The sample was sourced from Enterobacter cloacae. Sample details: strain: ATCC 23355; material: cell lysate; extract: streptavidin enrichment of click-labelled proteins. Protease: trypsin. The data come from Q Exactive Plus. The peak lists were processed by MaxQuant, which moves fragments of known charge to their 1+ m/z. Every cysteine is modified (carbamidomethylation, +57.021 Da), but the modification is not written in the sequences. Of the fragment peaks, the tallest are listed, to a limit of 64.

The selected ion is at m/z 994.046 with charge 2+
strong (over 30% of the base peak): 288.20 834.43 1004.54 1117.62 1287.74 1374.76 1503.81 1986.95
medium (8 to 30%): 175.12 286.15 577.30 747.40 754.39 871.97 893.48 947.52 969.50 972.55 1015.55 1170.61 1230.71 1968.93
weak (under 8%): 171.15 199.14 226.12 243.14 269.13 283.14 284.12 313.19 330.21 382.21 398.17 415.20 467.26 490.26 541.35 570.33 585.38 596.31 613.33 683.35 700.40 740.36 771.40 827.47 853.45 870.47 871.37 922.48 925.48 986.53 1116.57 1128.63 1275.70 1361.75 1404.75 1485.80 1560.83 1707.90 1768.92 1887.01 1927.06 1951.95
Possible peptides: {"VVNK[+43.0058]ESGLLGISGLSSDLR": "45%", "VVNK[+43.0058]ESGLLGISGISSDLR": "45%"}
Observed mass: 1986.077 Da
Identified fragments (top candidate): 1004.54 y10 | 834.43 y8 | 1117.62 y11 | 1374.76 y14 | 1503.81 y15 | 288.20 y2 | 1287.74 y13 | 577.30 y5 | 747.40 y7 | 947.52 y9 | 175.12 y1 | 1230.71 y12 | 286.15 internal-NK[+43.0058] | 313.19 b3 | 1485.80 y15-H2O | 171.15 a2 | 415.20 internal-NK[+43.0058]E | 199.14 b2 | 853.45 b8-NH3 | 613.33 b5 | 467.26 b4-NH3 | 596.31 b5-NH3 | 490.26 y4 | 986.53 y10-H2O | 870.47 b8 | 740.36 b7-NH3